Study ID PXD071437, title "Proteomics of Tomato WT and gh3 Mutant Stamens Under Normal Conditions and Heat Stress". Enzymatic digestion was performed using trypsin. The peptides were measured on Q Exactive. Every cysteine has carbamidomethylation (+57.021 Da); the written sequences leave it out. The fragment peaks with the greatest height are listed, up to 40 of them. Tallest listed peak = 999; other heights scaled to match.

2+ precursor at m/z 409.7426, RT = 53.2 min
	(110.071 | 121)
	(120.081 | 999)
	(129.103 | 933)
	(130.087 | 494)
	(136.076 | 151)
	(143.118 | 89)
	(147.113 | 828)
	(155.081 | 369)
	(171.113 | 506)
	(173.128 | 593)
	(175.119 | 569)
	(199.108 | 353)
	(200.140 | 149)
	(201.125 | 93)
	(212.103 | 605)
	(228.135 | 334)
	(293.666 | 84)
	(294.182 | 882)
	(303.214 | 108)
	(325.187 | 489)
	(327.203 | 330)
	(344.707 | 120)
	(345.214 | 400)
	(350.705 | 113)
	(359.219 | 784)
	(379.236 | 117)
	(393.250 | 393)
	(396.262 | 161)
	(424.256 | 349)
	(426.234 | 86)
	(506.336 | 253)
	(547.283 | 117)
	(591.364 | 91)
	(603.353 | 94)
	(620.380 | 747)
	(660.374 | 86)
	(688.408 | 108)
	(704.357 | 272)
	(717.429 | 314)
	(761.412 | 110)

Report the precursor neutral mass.
First m/z − 1.00728, then × 2: 817.471 Da.

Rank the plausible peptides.
#1 TPNLVFK [almost certain, 99%]

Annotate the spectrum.
immonium F 120.081 | y(1)-H2O 129.103 | y(1)-NH3 130.087 | y(1) 147.113 | a(2) 171.113 | b(2) 199.108 | internal NL-CO 200.140 | internal PN 212.103 | internal NL 228.135 | y(2) 294.182 | internal PNL 325.187 | internal NLV 327.203 | y(6)-NH3^2 350.705 | y(6)^2 359.219 | y(3) 393.250 | internal PNLV 424.256 | b(4) 426.234 | y(4) 506.336 | y(5)-NH3 603.353 | y(5) 620.380 | y(6) 717.429

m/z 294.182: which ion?
The ion observed at m/z 294.182 is y(2). It represents the last 2 residues (FK), charge 1+.

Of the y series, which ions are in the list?
y1, y2, y3, y4, y5 and y6.

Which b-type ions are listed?
b2 and b4.

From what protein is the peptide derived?
dynamin GTPase (LOC101256548, A0A3Q7IVH1), residues 656 to 662.